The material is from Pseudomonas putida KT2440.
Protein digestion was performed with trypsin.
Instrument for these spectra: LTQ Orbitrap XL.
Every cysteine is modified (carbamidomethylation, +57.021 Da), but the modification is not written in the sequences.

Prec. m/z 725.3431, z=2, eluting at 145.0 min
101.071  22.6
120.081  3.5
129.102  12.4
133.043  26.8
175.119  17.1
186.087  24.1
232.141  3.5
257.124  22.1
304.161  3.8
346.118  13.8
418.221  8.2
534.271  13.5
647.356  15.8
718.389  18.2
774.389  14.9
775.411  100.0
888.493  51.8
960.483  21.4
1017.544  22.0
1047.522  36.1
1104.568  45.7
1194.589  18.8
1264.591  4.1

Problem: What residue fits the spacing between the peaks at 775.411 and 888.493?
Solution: With a residue mass of 113.084, leucine or isoleucine (L/I) matches the gap of 113.082.

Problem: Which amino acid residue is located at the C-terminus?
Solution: Residue: arginine (R).

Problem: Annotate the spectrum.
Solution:
133.043  imm(C(cam))
175.119  y1
186.087  b2
304.161  y2
346.118  b3
534.271  y4
647.356  y5
718.389  y6
775.411  y7
888.493  y8
1017.544  y9
1104.568  y10
1264.591  y11

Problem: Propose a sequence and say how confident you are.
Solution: ANCSELGALMVER (firm)